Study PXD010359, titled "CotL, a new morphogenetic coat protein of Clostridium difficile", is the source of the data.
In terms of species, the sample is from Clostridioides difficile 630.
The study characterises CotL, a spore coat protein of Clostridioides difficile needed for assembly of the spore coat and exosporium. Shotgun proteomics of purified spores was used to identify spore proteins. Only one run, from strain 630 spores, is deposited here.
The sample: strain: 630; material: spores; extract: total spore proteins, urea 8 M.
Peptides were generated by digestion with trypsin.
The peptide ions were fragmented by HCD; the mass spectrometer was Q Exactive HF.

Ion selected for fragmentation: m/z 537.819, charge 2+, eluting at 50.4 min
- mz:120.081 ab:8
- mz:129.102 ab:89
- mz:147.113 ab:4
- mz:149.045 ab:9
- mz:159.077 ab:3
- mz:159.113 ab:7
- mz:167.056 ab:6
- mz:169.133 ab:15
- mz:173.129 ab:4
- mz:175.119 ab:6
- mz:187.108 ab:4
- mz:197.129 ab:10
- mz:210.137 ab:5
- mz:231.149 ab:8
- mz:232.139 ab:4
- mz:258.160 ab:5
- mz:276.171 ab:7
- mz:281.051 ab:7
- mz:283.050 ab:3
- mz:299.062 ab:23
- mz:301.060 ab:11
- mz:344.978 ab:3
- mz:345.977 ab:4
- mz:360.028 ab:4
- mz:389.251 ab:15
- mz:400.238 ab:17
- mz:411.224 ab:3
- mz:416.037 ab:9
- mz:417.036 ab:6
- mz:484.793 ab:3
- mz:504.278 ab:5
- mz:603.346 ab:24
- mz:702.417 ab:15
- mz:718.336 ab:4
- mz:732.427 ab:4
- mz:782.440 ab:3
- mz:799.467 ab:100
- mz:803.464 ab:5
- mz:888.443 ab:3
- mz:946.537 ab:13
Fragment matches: [(175.12, "y_1 +R"), (389.25, "y_3 +TL"), (504.28, "y_4 +D"), (603.35, "y_5 +V"), (702.42, "y_6 +V"), (799.47, "y_7 +P"), (400.24, "y_7++"), (946.54, "y_8 +F"), (276.17, "b_2 +KF"), (782.44, "y_7-NH3"), (258.16, "b_2-H2O"), (169.13, "internal-PV-CO"), (197.13, "internal-PV"), (411.22, "internal-PVVD"), (120.08, "immonium F")]
ID: KFPVVDTLR 99%
Modified residues: none; Chemical formula: C50H83N13O13; Calculated mass: 1073.6233 Da; From protein: bis(5'-nucleosyl)-tetraphosphatase (symmetrical) (CD630_25230, Q182K9); Residues: 135-143; Stretches of unproven order: T7-L8